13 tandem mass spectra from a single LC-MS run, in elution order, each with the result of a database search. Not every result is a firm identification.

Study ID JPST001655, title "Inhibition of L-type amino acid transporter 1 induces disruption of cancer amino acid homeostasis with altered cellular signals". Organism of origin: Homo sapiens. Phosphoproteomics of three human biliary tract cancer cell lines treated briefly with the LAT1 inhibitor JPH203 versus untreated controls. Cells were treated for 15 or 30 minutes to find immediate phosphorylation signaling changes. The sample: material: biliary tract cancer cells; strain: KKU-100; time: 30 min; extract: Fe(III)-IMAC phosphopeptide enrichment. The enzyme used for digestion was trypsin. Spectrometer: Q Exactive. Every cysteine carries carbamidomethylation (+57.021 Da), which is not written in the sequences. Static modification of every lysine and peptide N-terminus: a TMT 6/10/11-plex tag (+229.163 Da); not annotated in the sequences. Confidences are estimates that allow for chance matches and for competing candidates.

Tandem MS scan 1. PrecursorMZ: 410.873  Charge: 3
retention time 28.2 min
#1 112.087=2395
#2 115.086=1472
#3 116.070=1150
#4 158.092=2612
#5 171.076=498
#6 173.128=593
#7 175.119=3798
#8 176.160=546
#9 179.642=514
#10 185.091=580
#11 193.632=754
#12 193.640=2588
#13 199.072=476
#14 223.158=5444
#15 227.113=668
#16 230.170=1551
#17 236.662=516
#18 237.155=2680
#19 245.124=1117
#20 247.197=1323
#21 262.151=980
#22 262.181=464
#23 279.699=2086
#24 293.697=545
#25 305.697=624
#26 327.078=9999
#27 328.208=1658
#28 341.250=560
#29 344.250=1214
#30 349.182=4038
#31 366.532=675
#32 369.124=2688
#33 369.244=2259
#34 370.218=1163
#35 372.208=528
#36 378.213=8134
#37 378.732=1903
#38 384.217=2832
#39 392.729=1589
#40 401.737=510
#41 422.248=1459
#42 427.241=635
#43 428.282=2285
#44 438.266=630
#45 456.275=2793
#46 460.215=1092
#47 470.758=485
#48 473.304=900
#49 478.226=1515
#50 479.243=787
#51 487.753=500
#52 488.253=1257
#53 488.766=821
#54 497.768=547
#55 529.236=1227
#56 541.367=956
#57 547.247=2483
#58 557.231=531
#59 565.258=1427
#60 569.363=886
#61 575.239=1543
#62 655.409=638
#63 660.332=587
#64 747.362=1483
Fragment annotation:
175.119	y1 +R
262.151	y2 +S
349.182	y3 +S
478.226	y4 +E
193.640	b1(2+) +R
473.304	b2 +S
237.155	b2(2+)
293.697	b3(2+) +I
158.092	y1-NH3
245.124	y2-NH3
460.215	y4-H2O
547.247	y5-H3PO4
660.332	y6-H3PO4
747.362	y7-H3PO4
456.275	b2-NH3
569.363	b3-NH3
655.409	b4-H3PO4
328.208	b4-H3PO4(2+)
392.729	b5-H3PO4(2+)
378.213	precursor-H3PO4(3+)
112.087	imm. R-NH3
230.170	cleaved tag
ID: RSIS(ph)ESSR
P(correct): 0.99
Modified residues: phosphorylation on S4; From protein: Pinin (PNN, Q9H307); Organism: Homo sapiens

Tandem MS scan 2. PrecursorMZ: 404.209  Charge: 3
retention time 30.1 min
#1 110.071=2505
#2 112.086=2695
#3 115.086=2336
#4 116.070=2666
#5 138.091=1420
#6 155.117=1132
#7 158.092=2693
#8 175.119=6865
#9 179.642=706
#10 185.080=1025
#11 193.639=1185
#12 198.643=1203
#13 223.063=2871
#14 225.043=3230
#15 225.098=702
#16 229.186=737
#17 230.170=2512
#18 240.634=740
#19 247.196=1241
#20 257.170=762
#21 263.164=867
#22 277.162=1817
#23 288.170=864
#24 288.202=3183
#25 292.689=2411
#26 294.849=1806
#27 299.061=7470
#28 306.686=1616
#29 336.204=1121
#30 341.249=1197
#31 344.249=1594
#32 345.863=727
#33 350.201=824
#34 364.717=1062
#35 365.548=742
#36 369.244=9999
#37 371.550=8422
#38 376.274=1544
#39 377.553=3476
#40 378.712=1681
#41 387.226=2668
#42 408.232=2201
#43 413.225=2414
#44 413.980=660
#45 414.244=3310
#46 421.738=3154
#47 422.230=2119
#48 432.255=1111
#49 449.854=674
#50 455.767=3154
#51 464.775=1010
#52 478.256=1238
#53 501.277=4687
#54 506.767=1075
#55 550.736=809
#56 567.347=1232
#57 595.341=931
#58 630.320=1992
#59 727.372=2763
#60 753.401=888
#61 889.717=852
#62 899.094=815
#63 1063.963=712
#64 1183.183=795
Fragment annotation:
175.119	y1 +R
288.202	y2 +I
193.639	b1(2+) +R
306.686	b3(2+) +PE
350.201	b4(2+) +S
378.712	b5(2+) +G
158.092	y1-NH3
414.244	y4-H3PO4
501.277	y5-H3PO4
630.320	y6-H3PO4
727.372	y7-H3PO4
595.341	b3-NH3
413.225	b6-H3PO4(2+)
371.550	precursor-H3PO4(3+)
112.086	imm. R-NH3
230.170	cleaved tag
ID: RPESGS(ph)IR
P(correct): 0.98
Modified residues: phosphorylation on S6; From protein: SLIT-ROBO Rho GTPase-activating protein 2 (SRGAP2, O75044); Organism: Homo sapiens

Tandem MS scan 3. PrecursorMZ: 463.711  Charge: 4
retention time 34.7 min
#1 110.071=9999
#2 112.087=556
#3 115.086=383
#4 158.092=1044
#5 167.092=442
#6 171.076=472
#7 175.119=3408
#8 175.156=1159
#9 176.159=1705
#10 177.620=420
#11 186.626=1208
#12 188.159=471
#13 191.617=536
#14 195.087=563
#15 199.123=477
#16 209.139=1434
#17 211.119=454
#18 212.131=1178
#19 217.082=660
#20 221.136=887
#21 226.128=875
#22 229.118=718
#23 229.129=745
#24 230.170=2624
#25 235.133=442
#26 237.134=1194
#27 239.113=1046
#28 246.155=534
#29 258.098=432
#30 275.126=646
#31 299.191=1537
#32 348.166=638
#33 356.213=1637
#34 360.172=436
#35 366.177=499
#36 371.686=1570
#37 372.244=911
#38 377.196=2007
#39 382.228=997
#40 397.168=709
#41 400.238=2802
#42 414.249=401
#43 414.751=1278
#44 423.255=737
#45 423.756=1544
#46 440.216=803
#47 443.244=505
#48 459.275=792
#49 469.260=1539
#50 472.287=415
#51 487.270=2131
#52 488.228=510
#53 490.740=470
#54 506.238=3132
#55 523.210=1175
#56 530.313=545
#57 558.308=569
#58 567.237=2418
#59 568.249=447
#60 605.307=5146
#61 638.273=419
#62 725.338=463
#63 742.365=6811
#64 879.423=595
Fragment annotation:
175.119	y1 +R
246.155	y2 +A
377.196	y3 +M
506.238	y4 +E
605.307	y5 +V
742.365	y6 +H
371.686	y6(2+)
879.423	y7 +H
440.216	y7(2+)
490.740	y8(2+) +T
397.168	b1 +S(ph)
158.092	y1-NH3
229.129	y2-NH3
360.172	y3-NH3
488.228	y4-H2O
725.338	y6-NH3
400.238	b2-H3PO4
487.270	b3-H3PO4
567.237	b3-H2O
558.308	b4-H3PO4
638.273	b4-H2O
209.139	internal HV-CO
211.119	internal TH-CO
217.082	internal TD
229.118	internal VE
237.134	internal HV
239.113	internal TH
275.126	internal HH
348.166	internal HVE-H2O
366.177	internal HVE
110.071	imm. H
112.087	imm. R-NH3
230.170	cleaved tag
ID: S(ph)TSATDTHHVEMAR
P(correct): 0.98
Modified residues: phosphorylation on S1; From protein: Branched-chain alpha-ketoacid dehydrogenase kinase (BCKDK, O14874); Organism: Homo sapiens

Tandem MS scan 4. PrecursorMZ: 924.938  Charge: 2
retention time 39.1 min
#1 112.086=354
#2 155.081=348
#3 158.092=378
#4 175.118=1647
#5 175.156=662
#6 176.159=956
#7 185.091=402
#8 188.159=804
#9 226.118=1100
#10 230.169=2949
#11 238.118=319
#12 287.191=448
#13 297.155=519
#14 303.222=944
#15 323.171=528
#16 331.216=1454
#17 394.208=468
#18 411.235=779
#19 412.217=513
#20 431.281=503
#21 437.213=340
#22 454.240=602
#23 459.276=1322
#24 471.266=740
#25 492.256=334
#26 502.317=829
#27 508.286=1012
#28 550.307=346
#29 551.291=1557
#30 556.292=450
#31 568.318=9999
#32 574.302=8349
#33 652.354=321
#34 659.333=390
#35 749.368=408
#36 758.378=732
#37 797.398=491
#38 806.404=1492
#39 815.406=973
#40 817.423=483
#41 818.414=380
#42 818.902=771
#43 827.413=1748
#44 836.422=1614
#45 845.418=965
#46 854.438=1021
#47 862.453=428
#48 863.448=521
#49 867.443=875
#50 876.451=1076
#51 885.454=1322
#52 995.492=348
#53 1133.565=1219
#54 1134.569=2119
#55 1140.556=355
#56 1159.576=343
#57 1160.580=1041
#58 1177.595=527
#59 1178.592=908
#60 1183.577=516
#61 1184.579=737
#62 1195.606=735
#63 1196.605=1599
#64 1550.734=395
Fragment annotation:
175.118	y1 +R
471.266	y4 +PQA
568.318	y5 +P
331.216	b1 +T
459.276	b2 +Q
574.302	b3 +D
845.418	b6 +PSS
158.092	y1-NH3
454.240	y4-NH3
551.291	y5-NH3
1177.595	y12-H3PO4
556.292	b3-H2O
827.413	b6-H2O
1183.577	b10-H3PO4
303.222	a1
431.281	a2
817.423	a6
155.081	internal PG
185.091	internal PS
226.118	internal PQ
297.155	internal PQA
323.171	internal PPQ
394.208	internal PPQA
112.086	imm. R-NH3
230.169	cleaved tag
1184.579	b10-H3PO4 iso1
ID: TQDPSSPGTT(ph)PPQAR
P(correct): 0.85
Alternative assignments: TQDPSSPGT(ph)TPPQAR (confidence 0.10)
Modified residues: phosphorylation on T10; From protein: Chromatin assembly factor 1 subunit B (CHAF1B, Q13112); Organism: Homo sapiens

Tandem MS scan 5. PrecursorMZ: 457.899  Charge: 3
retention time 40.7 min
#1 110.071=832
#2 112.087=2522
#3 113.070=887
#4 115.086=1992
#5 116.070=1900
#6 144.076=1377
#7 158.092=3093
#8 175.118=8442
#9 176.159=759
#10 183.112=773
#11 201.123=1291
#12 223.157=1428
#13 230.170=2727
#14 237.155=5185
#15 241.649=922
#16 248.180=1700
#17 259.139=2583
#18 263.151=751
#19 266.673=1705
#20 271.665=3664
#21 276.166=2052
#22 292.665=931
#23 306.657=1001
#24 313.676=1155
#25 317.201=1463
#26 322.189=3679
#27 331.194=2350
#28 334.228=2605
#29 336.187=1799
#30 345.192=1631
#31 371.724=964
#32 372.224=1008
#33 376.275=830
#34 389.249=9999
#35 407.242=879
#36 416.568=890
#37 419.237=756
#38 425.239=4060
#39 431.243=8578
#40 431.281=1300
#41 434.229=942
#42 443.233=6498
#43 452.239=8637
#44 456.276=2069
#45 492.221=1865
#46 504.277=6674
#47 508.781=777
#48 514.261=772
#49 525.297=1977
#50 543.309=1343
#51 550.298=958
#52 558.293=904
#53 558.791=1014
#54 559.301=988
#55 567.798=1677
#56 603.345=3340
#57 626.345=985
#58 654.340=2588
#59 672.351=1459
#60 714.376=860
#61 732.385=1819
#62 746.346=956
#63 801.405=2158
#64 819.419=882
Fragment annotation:
175.118	y1 +R
276.166	y2 +T
389.249	y3 +L
504.277	y4 +D
603.345	y5 +V
732.385	y6 +E
317.201	b1 +S
237.155	b2(2+) +R
492.221	b6(2+)
158.092	y1-NH3
259.139	y2-NH3
372.224	y3-NH3
714.376	y6-H2O
801.405	y7-H3PO4
456.276	b2-NH3
271.665	b3-H3PO4(2+)
336.187	b4-H3PO4(2+)
443.233	b6-H3PO4(2+)
550.298	b8-H3PO4(2+)
425.239	precursor-H3PO4(3+)
112.087	imm. R-NH3
230.170	cleaved tag
ID: SRS(ph)EVDLTR
P(correct): 0.99
Modified residues: phosphorylation on S3; From protein: GMP reductase 2 (GMPR2, Q9P2T1); Organism: Homo sapiens

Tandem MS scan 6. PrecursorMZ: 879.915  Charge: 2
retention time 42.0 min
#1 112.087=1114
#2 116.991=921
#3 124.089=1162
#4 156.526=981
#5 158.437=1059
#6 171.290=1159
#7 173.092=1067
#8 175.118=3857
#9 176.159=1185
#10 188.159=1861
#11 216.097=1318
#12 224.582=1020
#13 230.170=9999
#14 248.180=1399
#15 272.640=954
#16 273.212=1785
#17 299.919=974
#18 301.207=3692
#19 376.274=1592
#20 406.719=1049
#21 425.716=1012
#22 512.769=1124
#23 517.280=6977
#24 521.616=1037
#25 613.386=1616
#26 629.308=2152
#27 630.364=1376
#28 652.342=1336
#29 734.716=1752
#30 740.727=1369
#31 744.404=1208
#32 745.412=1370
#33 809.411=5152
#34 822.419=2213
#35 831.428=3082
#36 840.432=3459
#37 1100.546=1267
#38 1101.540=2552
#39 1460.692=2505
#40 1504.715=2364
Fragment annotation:
175.118	y1 +R
301.207	b1 +A
517.280	b3 +TD
630.364	b4 +L
744.404	b6 +GG
273.212	a1
216.097	internal GGT
112.087	imm. R-NH3
230.170	cleaved tag
ID: ATDLGGTS(ph)QAGTSQR
P(correct): 0.35
Alternative assignments: ATDLGGT(ph)SQAGTSQR (confidence 0.20); ATDLGGTSQAGT(ph)SQR (confidence 0.20); ATDLGGTSQAGTS(ph)QR (confidence 0.15)
From protein: Zinc finger CCCH-type antiviral protein 1 (ZC3HAV1, Q7Z2W4); Organism: Homo sapiens

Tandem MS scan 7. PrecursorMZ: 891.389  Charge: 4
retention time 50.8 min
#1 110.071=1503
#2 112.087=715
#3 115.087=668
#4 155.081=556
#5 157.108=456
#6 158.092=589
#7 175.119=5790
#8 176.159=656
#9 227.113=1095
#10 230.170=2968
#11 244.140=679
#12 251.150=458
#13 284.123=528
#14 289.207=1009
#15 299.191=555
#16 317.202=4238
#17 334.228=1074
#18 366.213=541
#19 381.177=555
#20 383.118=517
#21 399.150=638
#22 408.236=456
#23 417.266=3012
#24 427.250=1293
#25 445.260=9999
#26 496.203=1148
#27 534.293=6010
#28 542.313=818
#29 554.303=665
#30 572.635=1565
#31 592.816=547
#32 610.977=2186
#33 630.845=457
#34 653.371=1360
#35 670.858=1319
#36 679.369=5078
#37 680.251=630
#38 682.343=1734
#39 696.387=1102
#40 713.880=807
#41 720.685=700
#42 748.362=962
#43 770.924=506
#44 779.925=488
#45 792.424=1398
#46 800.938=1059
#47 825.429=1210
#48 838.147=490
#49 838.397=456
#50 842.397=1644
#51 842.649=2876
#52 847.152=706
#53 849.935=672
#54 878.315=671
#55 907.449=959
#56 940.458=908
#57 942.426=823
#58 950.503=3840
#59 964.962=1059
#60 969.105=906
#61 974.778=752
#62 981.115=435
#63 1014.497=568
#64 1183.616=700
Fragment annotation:
175.119	y1 +R
554.303	y4 +HLE
653.371	y5 +V
950.503	y8 +PAE
630.845	y11(2+) +PGR
679.369	y12(2+) +P
800.938	y14(2+) +SR
534.293	y14(3+)
572.635	y15(3+) +D
610.977	y16(3+) +D
682.343	y18(3+) +VD
720.685	y19(3+) +D
317.202	b1 +S
445.260	b2 +Q
542.313	b3 +P
696.387	b5 +PG
825.429	b6 +E
940.458	b7 +D
157.108	y1-H2O
158.092	y1-NH3
670.858	y12-NH3(2+)
792.424	y14-NH3(2+)
849.935	y15-NH3(2+)
907.449	y16-NH3(2+)
964.962	y17-NH3(2+)
1014.497	y18-NH3(2+)
427.250	b2-H2O
289.207	a1
417.266	a2
155.081	internal PG
244.140	internal SR
251.150	internal HL
284.123	internal PGE
381.177	internal PPGE
399.150	internal PGED
408.236	internal RPPG
496.203	internal PPGED
110.071	imm. H
112.087	imm. R-NH3
230.170	cleaved tag
ID: SQPPGEDS(ph)DT(ph)DVDDDSRPPGRPAEVHLER
P(correct): 0.90
Alternative assignments: SQPPGEDS(ph)DTDVDDDS(ph)RPPGRPAEVHLER (confidence 0.05)
Modified residues: phosphorylation on S8 and phosphorylation on T10; From protein: Mediator of DNA damage checkpoint protein 1 (MDC1, Q14676); Organism: Homo sapiens

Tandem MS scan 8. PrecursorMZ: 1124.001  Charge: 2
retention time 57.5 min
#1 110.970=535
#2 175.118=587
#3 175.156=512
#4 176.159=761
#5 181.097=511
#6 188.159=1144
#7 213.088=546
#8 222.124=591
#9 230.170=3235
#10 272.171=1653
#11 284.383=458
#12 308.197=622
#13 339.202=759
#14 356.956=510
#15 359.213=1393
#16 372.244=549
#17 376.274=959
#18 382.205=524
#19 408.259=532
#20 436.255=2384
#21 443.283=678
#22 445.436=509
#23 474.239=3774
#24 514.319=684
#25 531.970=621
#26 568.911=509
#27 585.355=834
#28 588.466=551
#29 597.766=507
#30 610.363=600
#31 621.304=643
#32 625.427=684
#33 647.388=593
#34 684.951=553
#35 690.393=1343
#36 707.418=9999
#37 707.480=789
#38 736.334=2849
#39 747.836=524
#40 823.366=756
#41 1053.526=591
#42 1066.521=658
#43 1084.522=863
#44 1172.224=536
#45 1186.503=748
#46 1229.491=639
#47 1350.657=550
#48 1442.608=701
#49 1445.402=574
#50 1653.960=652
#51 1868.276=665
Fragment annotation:
175.118	y1 +R
272.171	y2 +P
610.363	y5 +PLQ
707.418	y6 +P
359.213	b1 +E
474.239	b2 +D
621.304	b3 +F
736.334	b4 +D
823.366	b5 +S
690.393	y6-NH3
1442.608	b12-H3PO4
308.197	internal PPL
339.202	internal PLQ
436.255	internal PPLQ
230.170	cleaved tag
ID: EDFDSTSSSSST(ph)PPLQPR
P(correct): 0.35
Alternative assignments: EDFDSTS(ph)SSSSTPPLQPR (confidence 0.10); EDFDST(ph)SSSSSTPPLQPR (confidence 0.10); EDFDSTSSSSS(ph)TPPLQPR (confidence 0.10)

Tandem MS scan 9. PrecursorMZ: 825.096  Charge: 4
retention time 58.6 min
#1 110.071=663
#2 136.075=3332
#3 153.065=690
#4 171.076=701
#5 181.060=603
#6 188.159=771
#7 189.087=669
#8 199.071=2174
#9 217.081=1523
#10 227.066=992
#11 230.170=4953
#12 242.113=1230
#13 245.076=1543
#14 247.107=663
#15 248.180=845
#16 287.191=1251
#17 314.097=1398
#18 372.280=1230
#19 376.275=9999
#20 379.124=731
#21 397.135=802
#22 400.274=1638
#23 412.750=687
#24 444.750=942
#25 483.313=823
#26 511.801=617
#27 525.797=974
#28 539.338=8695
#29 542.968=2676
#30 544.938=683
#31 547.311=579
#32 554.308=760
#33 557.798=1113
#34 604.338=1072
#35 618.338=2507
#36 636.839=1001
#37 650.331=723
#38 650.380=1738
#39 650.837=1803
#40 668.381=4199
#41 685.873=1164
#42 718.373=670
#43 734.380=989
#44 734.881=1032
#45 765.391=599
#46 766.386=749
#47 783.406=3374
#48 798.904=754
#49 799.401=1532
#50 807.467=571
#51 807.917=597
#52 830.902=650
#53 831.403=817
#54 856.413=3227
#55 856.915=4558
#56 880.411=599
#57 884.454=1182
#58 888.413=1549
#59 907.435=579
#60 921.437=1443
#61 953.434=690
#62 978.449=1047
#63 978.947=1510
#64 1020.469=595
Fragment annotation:
376.275	y1 +K
539.338	y2 +Y
668.381	y3 +E
783.406	y4 +D
884.454	y5 +T
287.191	b1 +G
400.274	b2 +L
547.311	b3 +M(ox)
444.750	b7(2+)
557.798	b9(2+) +PE
650.331	b11(2+) +GQ
765.391	y4-H2O
766.386	y4-NH3
483.313	b3-CH4SO
830.902	b14-H3PO4(2+)
888.413	b15-H3PO4(2+)
372.280	a2
189.087	internal DT-CO
199.071	internal DT-H2O
217.081	internal DT
227.066	internal ED-H2O
245.076	internal ED
136.075	imm. Y
230.170	cleaved tag
831.403	b14-H3PO4(2+) iso1
ID: GLM(ox)AGGRPEGQYS(ph)EDEDT(ph)DTDEYK
P(correct): 0.95
Modified residues: oxidation on M3, phosphorylation on S13 and phosphorylation on T18; From protein: Chaperone Ric-8A (RIC8A, Q9NPQ8); Organism: Homo sapiens

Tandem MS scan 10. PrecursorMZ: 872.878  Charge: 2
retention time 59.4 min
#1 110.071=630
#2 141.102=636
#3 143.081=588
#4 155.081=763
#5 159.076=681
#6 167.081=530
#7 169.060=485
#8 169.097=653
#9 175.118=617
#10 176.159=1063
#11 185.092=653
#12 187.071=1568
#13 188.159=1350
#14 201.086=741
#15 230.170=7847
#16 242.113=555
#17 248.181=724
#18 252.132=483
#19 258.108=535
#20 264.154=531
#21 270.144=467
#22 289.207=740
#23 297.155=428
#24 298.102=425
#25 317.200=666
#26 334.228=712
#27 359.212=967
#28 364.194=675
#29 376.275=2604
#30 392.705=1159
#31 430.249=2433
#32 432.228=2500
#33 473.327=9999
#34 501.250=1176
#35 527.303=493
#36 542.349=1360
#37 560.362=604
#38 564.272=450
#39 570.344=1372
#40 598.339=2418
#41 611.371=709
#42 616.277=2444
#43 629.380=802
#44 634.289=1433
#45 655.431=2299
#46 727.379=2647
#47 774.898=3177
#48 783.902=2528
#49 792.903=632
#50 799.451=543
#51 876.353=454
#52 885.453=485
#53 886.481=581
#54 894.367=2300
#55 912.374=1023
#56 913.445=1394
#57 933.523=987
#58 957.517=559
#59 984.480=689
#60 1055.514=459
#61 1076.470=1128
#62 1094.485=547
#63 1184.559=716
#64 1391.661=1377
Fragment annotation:
376.275	y1 +K
473.327	y2 +P
317.200	b1 +S
432.228	b2 +D
542.349	y3-H3PO4
655.431	y4-H3PO4
933.523	y6-H3PO4
501.250	b3-H3PO4
616.277	b4-H3PO4
894.367	b6-H3PO4
289.207	a1
230.170	cleaved tag
ID: SDS(ph)DYDLS(ph)PK
P(correct): 0.99
Modified residues: phosphorylation on S3 and phosphorylation on S8

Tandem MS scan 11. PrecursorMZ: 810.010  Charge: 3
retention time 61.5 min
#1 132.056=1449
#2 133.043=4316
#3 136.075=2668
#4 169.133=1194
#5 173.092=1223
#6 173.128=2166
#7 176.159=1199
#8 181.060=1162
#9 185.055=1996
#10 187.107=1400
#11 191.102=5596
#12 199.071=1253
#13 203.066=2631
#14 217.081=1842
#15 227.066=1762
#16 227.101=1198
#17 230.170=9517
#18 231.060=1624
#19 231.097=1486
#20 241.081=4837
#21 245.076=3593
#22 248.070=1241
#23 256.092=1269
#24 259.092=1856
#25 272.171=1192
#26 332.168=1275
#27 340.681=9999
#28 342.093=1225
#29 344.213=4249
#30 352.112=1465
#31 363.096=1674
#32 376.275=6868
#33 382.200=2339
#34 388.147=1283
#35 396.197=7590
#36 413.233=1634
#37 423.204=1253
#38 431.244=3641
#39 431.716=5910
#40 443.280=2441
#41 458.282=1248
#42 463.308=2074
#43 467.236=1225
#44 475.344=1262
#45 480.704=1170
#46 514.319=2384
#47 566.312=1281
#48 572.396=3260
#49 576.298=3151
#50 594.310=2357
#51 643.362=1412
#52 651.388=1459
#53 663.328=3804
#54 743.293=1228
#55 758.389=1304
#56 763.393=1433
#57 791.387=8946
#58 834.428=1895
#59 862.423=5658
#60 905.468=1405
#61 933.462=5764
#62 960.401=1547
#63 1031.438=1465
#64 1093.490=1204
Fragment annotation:
191.102	y2 +TA
344.213	b2 +GG
431.244	b3 +S
594.310	b4 +Y
960.401	b7 +S(ph)QA
1031.438	b8 +A
173.092	y2-H2O
413.233	b3-H2O
576.298	b4-H2O
663.328	b5-H3PO4
743.293	b5-H2O
791.387	b6-H3PO4
862.423	b7-H3PO4
933.462	b8-H3PO4
1093.490	b9-H3PO4
566.312	a4
363.096	internal CSD
388.147	internal QGSD
133.043	imm. C(cam)
136.075	imm. Y
230.170	cleaved tag
ID: GGSYS(ph)QAACSDSAQGSDVSLTA
P(correct): 0.90
Modified residues: phosphorylation on S5; From protein: HLA class I histocompatibility antigen, B alpha chain (HLA-B, P01889); Organism: Homo sapiens

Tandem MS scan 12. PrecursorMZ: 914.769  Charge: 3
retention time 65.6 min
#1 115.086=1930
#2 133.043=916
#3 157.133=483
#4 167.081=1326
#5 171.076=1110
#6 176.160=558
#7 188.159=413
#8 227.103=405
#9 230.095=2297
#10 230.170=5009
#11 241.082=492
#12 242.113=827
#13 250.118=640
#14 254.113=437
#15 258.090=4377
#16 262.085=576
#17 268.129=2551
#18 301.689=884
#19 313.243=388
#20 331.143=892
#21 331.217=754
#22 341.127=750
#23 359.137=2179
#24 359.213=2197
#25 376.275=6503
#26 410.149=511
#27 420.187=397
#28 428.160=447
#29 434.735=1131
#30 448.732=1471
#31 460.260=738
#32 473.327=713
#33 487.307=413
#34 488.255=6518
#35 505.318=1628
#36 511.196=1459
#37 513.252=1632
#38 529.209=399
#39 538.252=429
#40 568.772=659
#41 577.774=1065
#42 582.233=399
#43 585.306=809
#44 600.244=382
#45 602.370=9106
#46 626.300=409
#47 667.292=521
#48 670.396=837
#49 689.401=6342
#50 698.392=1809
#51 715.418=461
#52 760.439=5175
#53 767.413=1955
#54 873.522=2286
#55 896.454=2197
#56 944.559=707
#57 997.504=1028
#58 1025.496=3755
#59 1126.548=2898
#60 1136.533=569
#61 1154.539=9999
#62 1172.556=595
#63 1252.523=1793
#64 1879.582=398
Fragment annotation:
376.275	y1 +K
505.318	y2 +E
602.370	y3 +P
301.689	y3(2+)
689.401	y4 +S
760.439	y5 +A
873.522	y6 +I
944.559	y7 +A
359.213	b1 +E
488.255	b2 +E
585.306	b3 +P
698.392	b4 +L
1252.523	b8
487.307	y2-H2O
767.413	b5-H3PO4
896.454	b6-H3PO4
1025.496	b7-H3PO4
1154.539	b8-H3PO4
331.217	a1
460.260	a2
670.396	a4
227.103	internal EP
230.095	internal PC-CO
258.090	internal PC
262.085	internal CT
341.127	internal PCT-H2O
359.137	internal PCT
133.043	imm. C(cam)
230.170	cleaved tag
ID: EEPLS(ph)EEEPCTSTAIASPEK
P(correct): 0.99
Modified residues: phosphorylation on S5; From protein: Nucleolar protein 58 (NOP58, Q9Y2X3); Organism: Homo sapiens

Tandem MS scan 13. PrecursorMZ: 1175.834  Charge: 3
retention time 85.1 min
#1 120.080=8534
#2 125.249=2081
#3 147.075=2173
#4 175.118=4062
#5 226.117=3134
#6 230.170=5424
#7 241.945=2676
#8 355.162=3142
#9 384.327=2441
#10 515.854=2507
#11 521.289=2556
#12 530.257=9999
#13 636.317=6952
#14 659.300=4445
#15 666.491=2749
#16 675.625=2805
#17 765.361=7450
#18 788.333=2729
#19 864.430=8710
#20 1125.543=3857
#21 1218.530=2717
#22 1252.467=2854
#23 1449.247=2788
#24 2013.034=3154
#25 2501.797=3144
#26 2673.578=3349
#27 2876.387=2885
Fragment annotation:
175.118	y1 +R
530.257	y4 +PEE
659.300	y5 +E
788.333	y6 +E
521.289	b2 +YQ
636.317	b3 +D
765.361	b4 +E
864.430	b5 +V
1125.543	b8 +FGG
226.117	internal PQ
355.162	internal EPQ
120.080	imm. F
230.170	cleaved tag
ID: YQDEVFGGFVTEPQEES(ph)EEEVEEPEER
P(correct): 0.65
Alternative assignments: YQDEVFGGFVT(ph)EPQEESEEEVEEPEER (confidence 0.25)
From protein: Ras GTPase-activating protein-binding protein 1 (G3BP1, Q13283); Organism: Homo sapiens